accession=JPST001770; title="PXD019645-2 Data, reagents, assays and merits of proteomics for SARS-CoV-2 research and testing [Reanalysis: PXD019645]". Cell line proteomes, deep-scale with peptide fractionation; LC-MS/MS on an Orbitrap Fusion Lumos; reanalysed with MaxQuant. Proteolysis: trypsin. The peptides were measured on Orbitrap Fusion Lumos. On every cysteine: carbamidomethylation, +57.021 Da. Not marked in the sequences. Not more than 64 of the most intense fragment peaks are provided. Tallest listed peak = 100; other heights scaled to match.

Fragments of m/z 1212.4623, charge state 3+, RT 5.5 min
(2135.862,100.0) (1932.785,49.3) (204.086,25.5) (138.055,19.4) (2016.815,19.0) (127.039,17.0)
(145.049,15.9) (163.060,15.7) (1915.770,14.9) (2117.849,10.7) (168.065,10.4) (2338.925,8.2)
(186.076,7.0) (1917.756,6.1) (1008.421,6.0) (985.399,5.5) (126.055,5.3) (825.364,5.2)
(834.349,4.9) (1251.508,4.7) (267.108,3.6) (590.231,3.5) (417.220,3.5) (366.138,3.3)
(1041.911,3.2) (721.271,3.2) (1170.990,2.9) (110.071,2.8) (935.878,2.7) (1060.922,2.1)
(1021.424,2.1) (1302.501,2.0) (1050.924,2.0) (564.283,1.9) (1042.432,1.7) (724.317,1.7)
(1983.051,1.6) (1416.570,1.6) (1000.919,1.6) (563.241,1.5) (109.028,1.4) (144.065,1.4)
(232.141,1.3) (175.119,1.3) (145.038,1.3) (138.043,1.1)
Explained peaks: 110.071: imm(H), 138.055: ox HexNAc fragment, 144.065: ox HexNAc fragment, 168.065: ox HexNAc-2H2O, 175.119: y1, 186.076: ox HexNAc-H2O, 204.086: ox HexNAc, 232.141: y2, 267.108: b2, 366.138: ox HexHexNAc, 417.220: y4, 564.283: y5, 590.231: b5, 721.271: b6, 724.317: y6, 825.364: y7, 834.349: b7, 985.399: y8, 1932.785: Y0, 2135.862: Y1, 2338.925: Y2
Candidate: HEEGHMLN[Glycan:HexNAc2Hex8]CTCFGQGR
Probability: 90%
Next best: -
PTMs: an N-glycan of composition HexNAc2Hex8 on N8
Molecular formula: C141H223N29O76S3
Error: +0.3 ppm
Explained intensity: 65%
Measured neutral mass: 3634.365 Da
Residues whose order the peaks leave open: H1-E2, E3-H5, G13-Q14